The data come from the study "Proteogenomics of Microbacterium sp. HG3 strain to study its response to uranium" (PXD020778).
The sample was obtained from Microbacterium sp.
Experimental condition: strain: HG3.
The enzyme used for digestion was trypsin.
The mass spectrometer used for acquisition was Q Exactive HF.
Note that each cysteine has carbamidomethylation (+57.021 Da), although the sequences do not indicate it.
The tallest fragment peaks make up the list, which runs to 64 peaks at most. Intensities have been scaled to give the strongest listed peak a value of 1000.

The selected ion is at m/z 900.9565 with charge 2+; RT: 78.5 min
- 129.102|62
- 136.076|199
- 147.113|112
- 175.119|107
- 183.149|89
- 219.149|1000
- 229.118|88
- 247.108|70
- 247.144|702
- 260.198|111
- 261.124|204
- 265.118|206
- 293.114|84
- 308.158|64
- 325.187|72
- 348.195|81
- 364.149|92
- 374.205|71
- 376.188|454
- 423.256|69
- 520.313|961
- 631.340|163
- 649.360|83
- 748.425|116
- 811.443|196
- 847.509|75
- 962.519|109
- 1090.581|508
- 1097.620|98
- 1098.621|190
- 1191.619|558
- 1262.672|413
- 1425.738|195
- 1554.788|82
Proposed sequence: FVEYATGADVVEPYLK (confident, 99%)
Mods: none; Precursor error: +0.2 ppm
Matched peaks:
147.113  y1
260.198  y2
423.256  y3
520.313  y4
649.360  y5
748.425  y6
847.509  y7
962.519  y8
1090.581  y10
1191.619  y11
1262.672  y12
1425.738  y13
1554.788  y14
247.144  b2
376.188  b3
129.102  y1-H2O
631.340  y5-H2O
219.149  a2
348.195  a3
229.118  VE internal
261.124  PY internal
265.118  EY-CO internal
293.114  EY internal
364.149  EYA internal
136.076  imm(Y)